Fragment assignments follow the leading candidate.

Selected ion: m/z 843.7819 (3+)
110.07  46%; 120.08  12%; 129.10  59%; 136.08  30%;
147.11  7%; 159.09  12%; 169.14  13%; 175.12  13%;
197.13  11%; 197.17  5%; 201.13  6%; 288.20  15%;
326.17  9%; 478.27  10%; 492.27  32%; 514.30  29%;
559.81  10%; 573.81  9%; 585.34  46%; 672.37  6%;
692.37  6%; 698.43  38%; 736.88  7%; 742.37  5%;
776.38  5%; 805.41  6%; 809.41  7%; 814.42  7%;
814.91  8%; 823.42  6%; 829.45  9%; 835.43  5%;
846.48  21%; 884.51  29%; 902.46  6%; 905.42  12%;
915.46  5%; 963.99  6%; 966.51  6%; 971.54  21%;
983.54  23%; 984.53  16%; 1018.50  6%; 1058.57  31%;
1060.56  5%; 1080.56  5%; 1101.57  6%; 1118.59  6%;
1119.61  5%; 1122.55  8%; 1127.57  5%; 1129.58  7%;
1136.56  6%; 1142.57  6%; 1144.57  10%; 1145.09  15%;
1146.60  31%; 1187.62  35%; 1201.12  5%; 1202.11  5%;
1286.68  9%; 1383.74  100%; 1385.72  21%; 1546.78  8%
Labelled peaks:
- 175.12: y1+
- 288.20: y2+
- 514.30: y4+
- 585.34: y5+
- 698.43: y6+
- 884.51: y7+
- 971.54: y8+
- 1058.57: y9+
- 1187.62: y10+
- 1286.68: y11+
- 1383.74: y12+
- 692.37: y12++
- 1546.78: y13+
- 1144.57: y19++
- 1201.12: y20++
- 846.48: b7+
- 983.54: b8+
- 492.27: b8++
- 1146.60: b9+
- 573.81: b9++
- 823.42: b14++
- 829.45: b7-NH3+
- 966.51: b8-NH3+
- 1129.58: b9-NH3+
- 814.42: b14-H2O++
- 814.91: b14-NH3++
- 963.99: b16-H2O++
- 169.14: PV-CO internal
- 197.13: PV internal
- 326.17: PVE internal
- 110.07: imm H
- 120.08: imm F
- 136.08: imm Y
- 159.09: imm W
Sequence: KIETFLNHYPVESSWIAPELR - high
Theoretical neutral mass: 2528.3064 Da
Matched intensity: 72%
Cleavages seen: 15 of 20
Protein match: ATP-dependent RNA helicase DHX30 (DHX30, Q7L2E3)
Position in protein: 357-377
Taxon: Homo sapiens

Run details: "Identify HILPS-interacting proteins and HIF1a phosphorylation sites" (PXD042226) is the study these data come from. organism=Homo sapiens. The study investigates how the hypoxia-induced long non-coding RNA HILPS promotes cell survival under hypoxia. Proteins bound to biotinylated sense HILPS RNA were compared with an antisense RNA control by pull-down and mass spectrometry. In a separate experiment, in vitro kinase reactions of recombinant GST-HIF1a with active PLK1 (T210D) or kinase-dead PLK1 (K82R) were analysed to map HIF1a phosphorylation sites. Proteolytic enzyme: trypsin. Mass spectrometer: Q Exactive. Fragmentation method: HCD.